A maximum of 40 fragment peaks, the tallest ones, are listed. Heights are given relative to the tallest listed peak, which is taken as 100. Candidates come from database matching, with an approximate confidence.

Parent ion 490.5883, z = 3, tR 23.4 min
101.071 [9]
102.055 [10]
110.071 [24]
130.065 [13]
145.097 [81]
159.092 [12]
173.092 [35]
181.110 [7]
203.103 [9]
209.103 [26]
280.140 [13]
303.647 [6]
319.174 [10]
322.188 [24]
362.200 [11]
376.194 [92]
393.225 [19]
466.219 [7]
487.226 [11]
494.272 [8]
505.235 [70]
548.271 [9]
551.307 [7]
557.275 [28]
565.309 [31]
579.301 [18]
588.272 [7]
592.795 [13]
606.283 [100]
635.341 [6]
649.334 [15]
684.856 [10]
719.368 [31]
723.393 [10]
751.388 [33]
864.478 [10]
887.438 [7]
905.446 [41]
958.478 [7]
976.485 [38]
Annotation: imm. E (102.06); imm. H (110.07); a2 (145.10); imm. W (159.09); b2 (173.09); internal AH-CO (181.11); internal AH (209.10); internal AHA (280.14); y6^2+ (303.65); y3 (319.17); internal IAH (322.19); y4 (376.19); internal AIAH (393.23); internal AHAW (466.22); y5-H2O (487.23); b5 (494.27); y5 (505.24); y10-H2O^2+ (548.27); y10^2+ (557.28); b6 (565.31); y6-H2O (588.27); y11^2+ (592.80); y6 (606.28); y12^2+ (649.33); y13^2+ (684.86); y7 (719.37); a7 (723.39); b7 (751.39); b8 (864.48); y8-H2O (887.44); y8 (905.45); y9-H2O (958.48); y9 (976.49)
Proposed peptide: TAIAHAWLTEGSGR
Probability correct: 0.99
Calculated mass: 1468.7423 Da | Precursor mass error: +0.5 ppm | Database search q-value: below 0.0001 | Protein: Small ribosomal subunit protein uS9 (rpsI, B2URH5) | Residues: 15-28 | Measured neutral mass: 1468.743 Da | Order not shown by the fragments: S12-R14

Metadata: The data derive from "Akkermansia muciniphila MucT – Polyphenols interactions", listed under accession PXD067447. The sample analysed here came from Akkermansia muciniphila ATCC BAA-835. Sample conditions: strain: MucT (ATCC BAA-835); material: cells; medium: basal medium; treatment: vehicle control; time: 21 h. Proteolysis: trypsin. Instrument: Orbitrap Exploris 480; fragmentation: HCD.